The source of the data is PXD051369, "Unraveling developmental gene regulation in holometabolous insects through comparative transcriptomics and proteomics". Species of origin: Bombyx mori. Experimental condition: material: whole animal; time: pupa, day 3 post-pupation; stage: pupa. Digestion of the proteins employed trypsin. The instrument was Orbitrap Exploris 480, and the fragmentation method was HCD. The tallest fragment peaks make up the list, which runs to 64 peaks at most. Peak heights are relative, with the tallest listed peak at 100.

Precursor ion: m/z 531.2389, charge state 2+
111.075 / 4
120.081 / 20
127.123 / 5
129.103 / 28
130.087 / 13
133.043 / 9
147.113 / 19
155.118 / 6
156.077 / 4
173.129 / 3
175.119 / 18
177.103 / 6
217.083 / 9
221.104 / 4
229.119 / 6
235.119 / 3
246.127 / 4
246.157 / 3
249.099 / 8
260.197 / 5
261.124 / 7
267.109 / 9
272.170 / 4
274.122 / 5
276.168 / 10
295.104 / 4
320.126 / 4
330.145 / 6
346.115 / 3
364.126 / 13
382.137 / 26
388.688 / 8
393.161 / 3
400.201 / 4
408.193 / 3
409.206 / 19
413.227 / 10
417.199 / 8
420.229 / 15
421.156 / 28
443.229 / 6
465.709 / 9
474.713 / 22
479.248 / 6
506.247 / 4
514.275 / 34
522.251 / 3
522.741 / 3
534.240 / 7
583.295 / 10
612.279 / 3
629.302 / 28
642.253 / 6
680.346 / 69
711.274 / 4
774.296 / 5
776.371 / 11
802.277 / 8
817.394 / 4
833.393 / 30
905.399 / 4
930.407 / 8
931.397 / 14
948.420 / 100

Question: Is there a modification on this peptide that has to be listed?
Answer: Yes. Modification(s): carbamidomethylation on C6.

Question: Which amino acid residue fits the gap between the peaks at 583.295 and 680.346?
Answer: It works out to 97.051, which fits proline (P) (residue mass 97.053).

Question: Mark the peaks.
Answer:
ion	m/z
y5	680.346
y1-H2O	129.103
internal-PYC[+57.0215]	421.156
b3	382.137
y1	147.113
y6^2	409.206
y3	420.229
y1-NH3	130.087
b3-H2O	364.126
y4	583.295
a2	217.083
imm. C(cam)	133.043
b6	802.277
internal-PYC[+57.0215]I	534.240
b5	642.253
y2	260.197

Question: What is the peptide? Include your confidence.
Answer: DEHPYC[+57.0215]IK (prob. 99%)
Another precursor seems to contribute: INGFDTHTR (2+, m/z 530.76): y1 175.119, y2 276.168, y3 413.227, y4 514.275, y5 629.302, y6 776.371, y7 833.393